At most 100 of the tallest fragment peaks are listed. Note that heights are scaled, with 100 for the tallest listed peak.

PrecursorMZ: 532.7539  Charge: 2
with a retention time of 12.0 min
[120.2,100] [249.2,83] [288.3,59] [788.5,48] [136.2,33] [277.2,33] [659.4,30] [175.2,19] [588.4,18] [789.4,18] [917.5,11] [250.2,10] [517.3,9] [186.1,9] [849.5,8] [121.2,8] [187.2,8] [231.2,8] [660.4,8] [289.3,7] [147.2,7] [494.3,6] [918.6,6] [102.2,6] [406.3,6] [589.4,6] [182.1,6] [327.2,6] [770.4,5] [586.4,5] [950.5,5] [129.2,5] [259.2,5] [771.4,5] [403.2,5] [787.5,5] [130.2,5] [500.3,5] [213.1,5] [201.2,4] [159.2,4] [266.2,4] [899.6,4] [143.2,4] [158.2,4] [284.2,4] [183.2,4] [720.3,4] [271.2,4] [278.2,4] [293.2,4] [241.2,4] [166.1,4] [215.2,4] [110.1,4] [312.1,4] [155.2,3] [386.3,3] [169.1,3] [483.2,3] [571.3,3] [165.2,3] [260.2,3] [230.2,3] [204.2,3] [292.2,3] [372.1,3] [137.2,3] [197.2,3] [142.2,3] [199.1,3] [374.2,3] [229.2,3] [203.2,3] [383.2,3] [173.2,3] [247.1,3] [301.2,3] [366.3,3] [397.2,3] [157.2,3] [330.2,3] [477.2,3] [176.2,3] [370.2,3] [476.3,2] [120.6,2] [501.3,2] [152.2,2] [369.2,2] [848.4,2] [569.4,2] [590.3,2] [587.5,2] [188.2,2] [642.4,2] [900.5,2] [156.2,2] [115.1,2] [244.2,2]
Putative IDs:
  FEEAANDLR, probability 0.99
Chemical formula: C45H69N13O17
Calculated mass: 1063.4934 Da
Matched intensity: 47%
Bond coverage: 8 of 8
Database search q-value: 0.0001
From protein: STI1 domain-containing protein (LOC411171, A0A7M7IFD9)
Position in protein: 202-210
Organism: Apis mellifera
Order not fixed by the main ion series: none
Annotated peaks: 157.2: y1-H2O; 158.2: y1-NH3; 175.2: y1; 249.2: a2; 271.2: y2-NH3; 277.2: b2; 288.3: y2; 403.2: y3; 406.3: b3; 477.2: b4; 517.3: y4; 571.3: y5-NH3; 588.4: y5; 589.4: y5 13C; 642.4: y6-NH3; 659.4: y6; 660.4: y6 13C; 770.4: y7-H2O; 788.5: y7; 789.4: y7 13C; 917.5: y8; 918.6: y8 13C

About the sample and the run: Organism of origin: Apis mellifera. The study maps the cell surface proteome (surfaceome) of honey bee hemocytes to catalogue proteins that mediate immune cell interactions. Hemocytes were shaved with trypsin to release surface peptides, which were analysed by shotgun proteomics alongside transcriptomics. Recorded for this sample: material: hemocytes; extract: cell-surface tryptic shaving peptides. Proteins were digested with trypsin. Instrument used: Orbitrap Exploris 240. Fragmentation used: HCD. Fragment masses are of low resolution, good to about 0.5 m/z.